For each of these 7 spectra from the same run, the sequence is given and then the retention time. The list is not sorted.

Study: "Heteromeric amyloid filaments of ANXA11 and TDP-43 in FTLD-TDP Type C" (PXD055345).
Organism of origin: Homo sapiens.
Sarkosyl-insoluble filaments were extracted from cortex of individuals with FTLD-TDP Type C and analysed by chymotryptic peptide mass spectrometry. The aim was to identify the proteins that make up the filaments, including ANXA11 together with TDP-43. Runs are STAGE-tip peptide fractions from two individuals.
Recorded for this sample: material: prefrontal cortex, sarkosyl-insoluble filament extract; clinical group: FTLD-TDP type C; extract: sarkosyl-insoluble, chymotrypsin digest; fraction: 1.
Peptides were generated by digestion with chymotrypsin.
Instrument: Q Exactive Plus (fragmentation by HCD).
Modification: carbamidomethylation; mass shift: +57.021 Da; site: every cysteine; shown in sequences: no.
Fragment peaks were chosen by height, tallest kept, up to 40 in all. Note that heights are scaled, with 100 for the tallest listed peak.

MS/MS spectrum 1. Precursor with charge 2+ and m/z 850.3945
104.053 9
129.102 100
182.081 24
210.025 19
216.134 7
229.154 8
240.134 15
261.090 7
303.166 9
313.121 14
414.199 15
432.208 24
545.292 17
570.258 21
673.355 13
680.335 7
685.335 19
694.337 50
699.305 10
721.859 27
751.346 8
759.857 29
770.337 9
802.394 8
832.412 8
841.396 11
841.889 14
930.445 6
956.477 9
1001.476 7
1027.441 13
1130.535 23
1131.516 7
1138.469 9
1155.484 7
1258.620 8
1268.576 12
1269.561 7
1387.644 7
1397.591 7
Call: SSKELQEQAEKEMY
Estimated confidence: secure, 99%
Other candidates: n/a
Annotated peaks: imm M (104.053), y1+ (182.081), internal SK (216.134), internal EM (261.090), b3+ (303.166), y2+ (313.121), b4-H2O+ (414.199), b4+ (432.208), b5+ (545.292), y4+ (570.258), b6+ (673.355), b12-H2O++ (685.335), b12++ (694.337), y5+ (699.305), b13-NH3++ (751.346), b13++ (759.857), y6+ (770.337), b7+ (802.394), precursor-H2O++ (841.396), precursor-NH3++ (841.889), b8+ (930.445), b9+ (1001.476), y8+ (1027.441), b10+ (1130.535), y9-NH3+ (1138.469), y9+ (1155.484), b11+ (1258.620), y10+ (1268.576), b12+ (1387.644)
RT: 43.7 min

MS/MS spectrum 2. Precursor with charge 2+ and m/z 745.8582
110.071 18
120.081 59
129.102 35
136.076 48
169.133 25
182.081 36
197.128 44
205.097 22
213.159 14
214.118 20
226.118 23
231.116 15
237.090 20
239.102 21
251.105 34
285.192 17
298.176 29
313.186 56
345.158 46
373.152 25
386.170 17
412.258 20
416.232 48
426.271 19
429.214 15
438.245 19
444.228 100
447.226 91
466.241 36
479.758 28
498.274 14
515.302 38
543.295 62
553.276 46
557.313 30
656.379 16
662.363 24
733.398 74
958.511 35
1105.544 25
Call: GLSAHPVAPQM(+15.99)FGY
Estimated confidence: secure, 99%
Other candidates: n/a
Annotated peaks: imm H (110.071), imm F (120.081), imm Y (136.076), y1+ (182.081), y2+ (239.102), internal PQM(+15.99) (373.152), y3+ (386.170), a5+ (438.245), b5+ (466.241), b10++ (479.758), b11++ (553.276), b7+ (662.363), b8+ (733.398), b10+ (958.511), b11+ (1105.544)
RT: 71.5 min

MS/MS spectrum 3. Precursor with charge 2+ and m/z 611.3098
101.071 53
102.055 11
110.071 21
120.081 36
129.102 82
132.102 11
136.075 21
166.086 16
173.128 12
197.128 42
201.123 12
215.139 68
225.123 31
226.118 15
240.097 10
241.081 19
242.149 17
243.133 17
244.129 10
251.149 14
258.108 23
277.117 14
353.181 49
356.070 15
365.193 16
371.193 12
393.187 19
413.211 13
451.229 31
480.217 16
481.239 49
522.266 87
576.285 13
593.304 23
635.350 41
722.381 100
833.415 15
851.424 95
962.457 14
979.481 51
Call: ELQESIAREF
Estimated confidence: secure, 99%
Other candidates: n/a
Annotated peaks: imm Q (101.071), a1+ (102.055), imm F (120.081), y1+ (166.086), internal SI-CO (173.128), internal SI (201.123), a2+ (215.139), b2-H2O+ (225.123), internal QE-H2O (240.097), internal LQ (242.149), b2+ (243.133), internal QE (258.108), y2-H2O+ (277.117), b3-H2O+ (353.181), b3+ (371.193), y3+ (451.229), y8-H2O++ (481.239), y4+ (522.266), y5+ (635.350), y6+ (722.381), y7-H2O+ (833.415), y7+ (851.424), y8-NH3+ (962.457), y8+ (979.481)
RT: 72.7 min

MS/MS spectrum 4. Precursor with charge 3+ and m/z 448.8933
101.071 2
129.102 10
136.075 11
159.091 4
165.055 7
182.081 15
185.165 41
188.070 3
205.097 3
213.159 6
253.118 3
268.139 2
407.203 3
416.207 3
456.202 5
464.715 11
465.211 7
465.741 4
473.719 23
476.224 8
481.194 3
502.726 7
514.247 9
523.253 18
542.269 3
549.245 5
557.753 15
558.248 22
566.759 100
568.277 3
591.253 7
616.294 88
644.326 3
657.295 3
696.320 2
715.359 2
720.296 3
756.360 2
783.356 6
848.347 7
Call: LVQRGAEDRDW
Estimated confidence: secure, 99%
Other candidates: n/a
Annotated peaks: imm Q (101.071), imm W (159.091), a2+ (185.165), y1+ (205.097), b2+ (213.159), y3+ (476.224), y8++ (502.726), y9-H2O++ (557.753), y9-NH3++ (558.248), y9++ (566.759), y4+ (591.253), y10++ (616.294), y5+ (720.296), y7+ (848.347)
RT: 29.4 min

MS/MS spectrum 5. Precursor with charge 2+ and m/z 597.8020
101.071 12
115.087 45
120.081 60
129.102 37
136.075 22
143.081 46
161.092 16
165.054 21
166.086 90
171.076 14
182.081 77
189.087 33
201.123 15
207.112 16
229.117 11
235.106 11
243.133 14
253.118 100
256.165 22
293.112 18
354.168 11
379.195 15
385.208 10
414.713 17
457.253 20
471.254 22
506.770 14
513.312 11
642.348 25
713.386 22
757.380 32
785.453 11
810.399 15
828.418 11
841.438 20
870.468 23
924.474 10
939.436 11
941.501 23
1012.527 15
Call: AALEKEAQTSF
Estimated confidence: secure, 99%
Other candidates: n/a
Annotated peaks: imm Q (101.071), a2+ (115.087), imm F (120.081), b2+ (143.081), internal TS-CO (161.092), y1+ (166.086), internal TS-H2O (171.076), internal TS (189.087), y2-H2O+ (235.106), internal LE (243.133), y2+ (253.118), b3+ (256.165), y3+ (354.168), b4+ (385.208), b6+ (642.348), b7+ (713.386), y7+ (810.399), b8+ (841.438), b9-H2O+ (924.474), y8+ (939.436)
Likely also present: KRLDEDLAAY/2 at m/z 597.31, with y1+ (182.081), b4+ (513.312), b6+ (757.380), b7+ (870.468), b8+ (941.501)
RT: 45.3 min

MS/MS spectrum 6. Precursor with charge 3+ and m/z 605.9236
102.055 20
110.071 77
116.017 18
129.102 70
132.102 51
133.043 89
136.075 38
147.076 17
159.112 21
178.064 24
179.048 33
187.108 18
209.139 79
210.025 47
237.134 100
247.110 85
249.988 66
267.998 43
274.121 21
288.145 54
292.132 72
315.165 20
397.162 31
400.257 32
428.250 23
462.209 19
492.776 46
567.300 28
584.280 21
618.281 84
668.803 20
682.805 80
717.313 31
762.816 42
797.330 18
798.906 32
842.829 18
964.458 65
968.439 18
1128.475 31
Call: HVCPESGRSPQECCL
Estimated confidence: secure, 99%
Other candidates: n/a
Annotated peaks: imm E (102.055), imm H (110.071), y1+ (132.102), imm C(cam) (133.043), a2+ (209.139), b2+ (237.134), y2-H2O+ (274.121), y2+ (292.132), b3+ (397.162), b8++ (462.209), b11++ (618.281), b12++ (682.805), b13++ (762.816), b14++ (842.829)
RT: 28.5 min

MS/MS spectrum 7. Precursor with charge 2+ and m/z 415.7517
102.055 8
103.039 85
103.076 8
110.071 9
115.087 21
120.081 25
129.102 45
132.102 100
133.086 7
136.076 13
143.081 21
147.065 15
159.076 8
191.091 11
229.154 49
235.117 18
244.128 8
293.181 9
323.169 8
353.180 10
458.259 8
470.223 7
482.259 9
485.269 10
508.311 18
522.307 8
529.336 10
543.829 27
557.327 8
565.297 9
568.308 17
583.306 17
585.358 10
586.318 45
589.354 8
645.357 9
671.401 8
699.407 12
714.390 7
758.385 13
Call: AAVKDTIL
Estimated confidence: secure, 99%
Other candidates: n/a
Annotated peaks: a2+ (115.087), y1+ (132.102), b2+ (143.081), internal KDTI (458.259), b5+ (485.269), b6-H2O+ (568.308), b6+ (586.318), y5+ (589.354), y6-NH3+ (671.401), b7+ (699.407)
RT: 46.9 min